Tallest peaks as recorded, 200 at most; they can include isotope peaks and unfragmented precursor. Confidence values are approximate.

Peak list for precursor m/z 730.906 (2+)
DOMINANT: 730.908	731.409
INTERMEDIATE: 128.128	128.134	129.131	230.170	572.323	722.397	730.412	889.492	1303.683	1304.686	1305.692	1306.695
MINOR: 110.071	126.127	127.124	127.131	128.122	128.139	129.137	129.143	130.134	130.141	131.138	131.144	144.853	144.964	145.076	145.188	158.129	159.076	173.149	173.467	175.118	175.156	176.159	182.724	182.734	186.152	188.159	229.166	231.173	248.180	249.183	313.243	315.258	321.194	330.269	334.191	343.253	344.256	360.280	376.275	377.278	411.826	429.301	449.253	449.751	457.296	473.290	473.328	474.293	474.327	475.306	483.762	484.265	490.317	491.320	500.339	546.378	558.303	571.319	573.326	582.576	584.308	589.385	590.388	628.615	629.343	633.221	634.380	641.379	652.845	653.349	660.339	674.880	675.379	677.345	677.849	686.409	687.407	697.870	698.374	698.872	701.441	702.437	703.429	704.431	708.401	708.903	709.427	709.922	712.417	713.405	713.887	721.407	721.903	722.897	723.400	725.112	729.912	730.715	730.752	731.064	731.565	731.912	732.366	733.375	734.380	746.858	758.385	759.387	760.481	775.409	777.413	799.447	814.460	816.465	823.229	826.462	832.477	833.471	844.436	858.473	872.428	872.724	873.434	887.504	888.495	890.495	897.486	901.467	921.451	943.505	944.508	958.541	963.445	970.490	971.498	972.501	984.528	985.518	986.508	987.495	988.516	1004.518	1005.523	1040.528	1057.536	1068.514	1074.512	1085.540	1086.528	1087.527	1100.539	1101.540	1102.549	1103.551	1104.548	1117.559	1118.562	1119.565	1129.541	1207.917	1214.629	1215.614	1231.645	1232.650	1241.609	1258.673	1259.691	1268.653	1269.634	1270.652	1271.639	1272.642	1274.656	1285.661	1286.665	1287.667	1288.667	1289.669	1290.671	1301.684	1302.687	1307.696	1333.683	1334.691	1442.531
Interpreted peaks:
y1 +K[+229.1629] 376.28
y2 +N 490.32
y3 +V 589.39
y4 +N 703.43
y5 +E 832.48
y6 +G 889.49
y7 +N[+0.9840] 1004.52
y8 +N 1118.56
b1 +[+229.1629]-L 343.25
b2 +N 457.30
b3 +N[+0.9840] 572.32
b4 +G 629.34
b5 +E 758.39
b6 +N 872.43
b7 +V 971.50
b8 +N 1085.54
y2-NH3 473.29
y4-NH3 686.41
y5-H2O 814.46
y7-H2O 986.51
y7-NH3 987.50
y8-NH3 1101.54
b8-NH3 1068.51
a1 315.26
a2 429.30
a6 844.44
a7 943.51
parent-H2O^2 721.90
parent-NH3^2 722.40
parent^2 730.91
tag ion 230.17
tag reporter 126.13
tag reporter 127.12
tag reporter 127.13
tag reporter 128.12
tag reporter 128.13
tag reporter 128.13
tag reporter 128.14
tag reporter 129.13
tag reporter 129.14
tag reporter 129.14
tag reporter 130.13
tag reporter 130.14
tag reporter 131.14
tag reporter 131.14
tag ion isotope 231.17
b1 isotope 344.26
y1 isotope 377.28
y2-NH3 isotope 474.29
y2 isotope 491.32
b3 isotope 573.33
y3 isotope 590.39
y4-NH3 isotope 687.41
y4 isotope 704.43
parent-NH3^2 isotope 722.90
parent-NH3^2 2nd isotope 723.40
parent^2 isotope 731.41
parent^2 2nd isotope 731.91
b5 isotope 759.39
b6 isotope 873.43
y6 isotope 890.50
a7 isotope 944.51
b7 isotope 972.50
y7 isotope 1005.52
y8-NH3 isotope 1102.55
y8 isotope 1119.57
Match: [+229.1629]-LNN[+0.9840]GENVNK[+229.1629] (near certain)
Modifications: a TMT 6/10/11-plex tag on the N-terminus, deamidation on N3 and a TMT 6/10/11-plex tag on K9
Elemental formula: C56[13C]8H107N15[15N]2O21
Calculated monoisotopic mass: 1459.8037 Da
Intensity explained: 76%
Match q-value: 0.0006
Source protein: SH3b domain-containing protein (CTHT_0004310, G0RZV2)
Organism: Chaetomium thermophilum

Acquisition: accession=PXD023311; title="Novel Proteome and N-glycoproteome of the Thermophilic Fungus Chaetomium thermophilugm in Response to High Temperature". Organism: Thermochaetoides thermophila. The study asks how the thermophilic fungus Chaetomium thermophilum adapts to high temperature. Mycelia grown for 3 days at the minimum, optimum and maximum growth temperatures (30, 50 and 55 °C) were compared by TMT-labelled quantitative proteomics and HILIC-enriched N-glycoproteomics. Conditions of this sample: strain: CGMCC 3.17990; material: mycelium; medium: CCM medium; time: 3 days growth; temperature: 30, 50 and 55 °C mixed in one TMT set; fraction: 8. Digested with trypsin. Instrument and fragmentation method: Q Exactive Plus, HCD.